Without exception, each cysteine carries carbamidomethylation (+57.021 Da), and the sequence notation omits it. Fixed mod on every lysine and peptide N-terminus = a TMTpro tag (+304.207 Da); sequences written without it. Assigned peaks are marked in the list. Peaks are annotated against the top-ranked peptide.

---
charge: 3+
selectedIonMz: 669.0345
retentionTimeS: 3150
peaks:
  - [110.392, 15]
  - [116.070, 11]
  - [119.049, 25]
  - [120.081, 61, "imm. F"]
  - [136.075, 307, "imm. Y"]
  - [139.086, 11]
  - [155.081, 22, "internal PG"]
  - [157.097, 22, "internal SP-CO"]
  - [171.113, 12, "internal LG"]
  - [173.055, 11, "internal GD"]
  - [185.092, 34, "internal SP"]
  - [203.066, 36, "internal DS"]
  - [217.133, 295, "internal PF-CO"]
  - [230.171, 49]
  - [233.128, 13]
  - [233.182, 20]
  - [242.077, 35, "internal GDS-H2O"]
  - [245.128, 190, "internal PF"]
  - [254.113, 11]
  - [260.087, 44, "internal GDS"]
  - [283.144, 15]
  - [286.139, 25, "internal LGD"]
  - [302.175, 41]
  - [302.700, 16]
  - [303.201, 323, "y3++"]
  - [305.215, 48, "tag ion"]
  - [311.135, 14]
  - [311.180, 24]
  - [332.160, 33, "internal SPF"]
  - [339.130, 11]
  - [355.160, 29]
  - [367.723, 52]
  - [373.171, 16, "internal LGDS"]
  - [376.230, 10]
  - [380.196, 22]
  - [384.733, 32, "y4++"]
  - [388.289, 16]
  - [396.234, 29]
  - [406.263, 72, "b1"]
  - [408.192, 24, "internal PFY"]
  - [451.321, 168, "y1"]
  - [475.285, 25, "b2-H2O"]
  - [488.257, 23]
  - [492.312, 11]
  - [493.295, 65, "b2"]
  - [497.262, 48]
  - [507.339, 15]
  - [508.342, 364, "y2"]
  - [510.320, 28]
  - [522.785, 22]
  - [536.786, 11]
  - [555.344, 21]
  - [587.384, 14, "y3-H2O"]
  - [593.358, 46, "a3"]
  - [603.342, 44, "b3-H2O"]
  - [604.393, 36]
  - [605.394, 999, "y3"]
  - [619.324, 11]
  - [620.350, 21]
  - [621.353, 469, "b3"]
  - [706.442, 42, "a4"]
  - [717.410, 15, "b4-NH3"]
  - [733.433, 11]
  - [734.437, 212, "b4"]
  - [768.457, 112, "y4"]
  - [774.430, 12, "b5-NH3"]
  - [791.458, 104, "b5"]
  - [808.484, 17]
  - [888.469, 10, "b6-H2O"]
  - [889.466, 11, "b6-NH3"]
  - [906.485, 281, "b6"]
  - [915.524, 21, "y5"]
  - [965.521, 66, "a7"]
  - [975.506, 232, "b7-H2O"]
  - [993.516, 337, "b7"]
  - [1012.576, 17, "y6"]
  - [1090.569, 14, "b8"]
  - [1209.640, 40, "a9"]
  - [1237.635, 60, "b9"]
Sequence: TSQLGDSPFYPGK
Probability correct: 99%
Elemental formula: C79[13C]14H143N17[15N]4O27
Theoretical neutral mass: 2004.0813 Da
Share of listed intensity explained: 88%
From protein: Nuclear pore complex protein Nup153 (NUP153, P49790)
Location: 251-263
Organism: Homo sapiens
Precursor neutral mass: 2004.082 Da
Order not fixed by the main ion series: none

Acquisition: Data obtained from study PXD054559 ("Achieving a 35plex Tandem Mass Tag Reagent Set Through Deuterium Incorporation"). Sample origin: Homo sapiens. Recorded for this sample: material: cells. The digest was prepared with trypsin. For these spectra the fragmentation method was HCD.